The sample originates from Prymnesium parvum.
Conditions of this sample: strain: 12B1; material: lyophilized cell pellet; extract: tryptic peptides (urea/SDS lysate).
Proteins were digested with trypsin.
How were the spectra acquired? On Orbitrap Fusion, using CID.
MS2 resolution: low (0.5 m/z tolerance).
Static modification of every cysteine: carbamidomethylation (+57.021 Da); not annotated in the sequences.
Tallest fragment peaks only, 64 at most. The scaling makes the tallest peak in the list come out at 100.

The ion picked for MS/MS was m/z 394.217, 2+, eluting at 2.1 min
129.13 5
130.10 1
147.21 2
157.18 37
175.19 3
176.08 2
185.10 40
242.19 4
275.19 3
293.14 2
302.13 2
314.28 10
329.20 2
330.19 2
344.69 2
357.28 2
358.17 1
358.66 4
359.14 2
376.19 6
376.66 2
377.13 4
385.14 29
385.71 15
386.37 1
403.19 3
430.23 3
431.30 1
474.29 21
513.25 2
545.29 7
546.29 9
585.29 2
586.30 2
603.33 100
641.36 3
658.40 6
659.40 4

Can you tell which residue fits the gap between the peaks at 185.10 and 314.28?
Delta = 129.18; match: glutamate (E) (residue mass 129.04).

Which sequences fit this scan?
ALEAQQK (99%)

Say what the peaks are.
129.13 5 y1-H2O
130.10 1 ?
147.21 2 y1
157.18 37 a2
175.19 3 ?
176.08 2 ?
185.10 40 b2
242.19 4 ?
275.19 3 y2
293.14 2 ?
302.13 2 y5(2+)
314.28 10 b3
329.20 2 ?
330.19 2 ?
344.69 2 ?
357.28 2 a4
358.17 1 ?
358.66 4 ?
359.14 2 ?
376.19 6 ?
376.66 2 ?
377.13 4 ?
385.14 29 ?
385.71 15 ?
386.37 1 ?
403.19 3 y3
430.23 3 ?
431.30 1 ?
474.29 21 y4
513.25 2 b5
545.29 7 ?
546.29 9 ?
585.29 2 y5-H2O
586.30 2 y5-NH3
603.33 100 y5
641.36 3 b6
658.40 6 ?
659.40 4 ?